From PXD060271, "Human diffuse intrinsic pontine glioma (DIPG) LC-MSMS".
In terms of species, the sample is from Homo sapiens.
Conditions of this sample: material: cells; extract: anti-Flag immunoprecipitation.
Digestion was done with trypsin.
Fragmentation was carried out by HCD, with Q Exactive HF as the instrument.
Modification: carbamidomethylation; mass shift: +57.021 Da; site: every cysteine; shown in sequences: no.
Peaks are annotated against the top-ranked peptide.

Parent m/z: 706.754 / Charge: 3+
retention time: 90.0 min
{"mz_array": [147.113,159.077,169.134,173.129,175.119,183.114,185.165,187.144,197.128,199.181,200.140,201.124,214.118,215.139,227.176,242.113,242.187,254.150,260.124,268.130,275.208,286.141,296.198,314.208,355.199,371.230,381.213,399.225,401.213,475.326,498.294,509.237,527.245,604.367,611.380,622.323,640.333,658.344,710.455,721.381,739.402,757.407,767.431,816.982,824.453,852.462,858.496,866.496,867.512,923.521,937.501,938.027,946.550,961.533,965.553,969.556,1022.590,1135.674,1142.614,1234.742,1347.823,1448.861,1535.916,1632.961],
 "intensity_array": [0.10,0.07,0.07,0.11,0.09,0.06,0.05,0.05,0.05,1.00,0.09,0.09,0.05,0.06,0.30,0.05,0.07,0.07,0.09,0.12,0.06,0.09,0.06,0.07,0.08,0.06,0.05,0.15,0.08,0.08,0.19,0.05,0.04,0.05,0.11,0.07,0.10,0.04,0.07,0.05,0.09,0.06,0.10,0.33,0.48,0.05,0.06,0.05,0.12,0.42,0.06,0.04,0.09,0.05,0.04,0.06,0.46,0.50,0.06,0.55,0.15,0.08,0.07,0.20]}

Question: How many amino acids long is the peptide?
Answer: Peptide length = 20 residues.

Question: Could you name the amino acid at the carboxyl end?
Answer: K (lysine).

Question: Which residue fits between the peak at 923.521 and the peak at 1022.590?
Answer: For a gap of 99.069, the match is valine (V), with residue mass 99.068.

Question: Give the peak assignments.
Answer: y1 +K 147.11 | y2 +K 275.21 | y4 +SL 475.33 | y5 +E 604.37 | y6 +Y 767.43 | y7 +G 824.45 | y8 +V 923.52 | y9 +V 1022.59 | y10 +I 1135.67 | y11 +V 1234.74 | y12 +I 1347.82 | y14 +ST 1535.92 | y15 +P 1632.96 | y15++ 816.98 | y16++ +T 867.51 | y18++ +SA 946.55 | b2 +II 227.18 | b3 +S 314.21 | y16-H2O++ 858.50 | y18-NH3++ 938.03 | b3-H2O 296.20 | b9-H2O 866.50 | a2 199.18 | internal SA 159.08 | internal IS-CO 173.13 | internal IS-H2O 183.11 | internal TI-CO 187.14 | internal TI-H2O 197.13 | internal IS 201.12 | internal TI 215.14 | internal SAT-H2O 242.11 | internal LK 242.19 | internal SAT 260.12 | internal TPS-H2O 268.13 | internal TPS 286.14 | internal PSTI 399.23 | internal PSTIV 498.29 | internal PSTIVI 611.38

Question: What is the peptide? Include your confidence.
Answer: IISATPSTIVIVVGYESLKK
Confidence: secure, 99%

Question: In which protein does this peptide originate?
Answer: Solute carrier family 25 member 44 (SLC25A44, Q96H78), residues 282 to 301.

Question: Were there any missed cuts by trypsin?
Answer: n = 1; after K19.

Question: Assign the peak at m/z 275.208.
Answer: The ion y2 gives the peak at m/z 275.208; it corresponds to the last 2 residues (KK), charge 1+.

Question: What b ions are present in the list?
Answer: b2 and b3.